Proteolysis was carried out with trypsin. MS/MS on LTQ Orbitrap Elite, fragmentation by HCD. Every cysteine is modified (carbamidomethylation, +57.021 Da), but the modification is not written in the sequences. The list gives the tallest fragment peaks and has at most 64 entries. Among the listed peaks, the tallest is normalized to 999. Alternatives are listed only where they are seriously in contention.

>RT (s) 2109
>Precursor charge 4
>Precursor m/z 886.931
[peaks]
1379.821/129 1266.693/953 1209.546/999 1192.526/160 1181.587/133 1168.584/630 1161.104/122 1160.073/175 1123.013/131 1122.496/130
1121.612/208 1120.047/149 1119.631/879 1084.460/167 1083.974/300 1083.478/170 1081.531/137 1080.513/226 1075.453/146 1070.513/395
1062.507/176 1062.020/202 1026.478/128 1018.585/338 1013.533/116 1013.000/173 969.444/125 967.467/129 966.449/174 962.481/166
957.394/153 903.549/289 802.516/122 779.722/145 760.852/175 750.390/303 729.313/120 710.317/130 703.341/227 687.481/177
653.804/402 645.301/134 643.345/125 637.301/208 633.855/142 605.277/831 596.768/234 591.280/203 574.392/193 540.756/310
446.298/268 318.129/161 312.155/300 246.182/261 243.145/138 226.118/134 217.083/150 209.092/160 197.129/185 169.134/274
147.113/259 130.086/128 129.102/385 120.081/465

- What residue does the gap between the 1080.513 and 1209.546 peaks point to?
  The gap comes to 129.033. The residue that fits is glutamate (E), residue mass 129.043.

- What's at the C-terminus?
  Lysine (K).

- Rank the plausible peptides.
  NKEQHLSENEPVDTNSDNNLFTDTDLKSIVK
Certainty: 0.99
Next best: none in contention

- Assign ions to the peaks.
  - immonium F, 120.08
- y1-H2O, 129.10
- y1-NH3, 130.09
- y1, 147.11
- int PV-CO, 169.13
- int PV, 197.13
- int SE, 217.08
- b2-NH3, 226.12
- b2, 243.15
- y2, 246.18
- int PVD, 312.16
- int TDT, 318.13
- y4, 446.30
- b9++, 540.76
- y5, 574.39
- b10-NH3++, 596.77
- b10++, 605.28
- y11++, 633.86
- b5, 637.30
- b11-NH3++, 645.30
- b11++, 653.80
- y6, 687.48
- b12++, 703.34
- b6, 750.39
- b13++, 760.85
- y7, 802.52
- y8, 903.55
- y17++, 962.48
- b8, 966.45
- b17++, 969.44
- y18++, 1013.00
- y9, 1018.59
- y19-NH3++, 1062.02
- b9-H2O, 1062.51
- y19++, 1070.51
- b9, 1080.51
- b19++, 1083.48
- b19++ isotope, 1083.97
- y10, 1119.63
- y20++, 1120.05
- y21-NH3++, 1160.07
- y21++, 1168.58
- b10-NH3, 1192.53
- b10, 1209.55
- y11, 1266.69

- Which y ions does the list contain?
  y1, y2, y4, y5, y6, y7, y8, y9, y10, y11, y17, y18, y19, y20 and y21.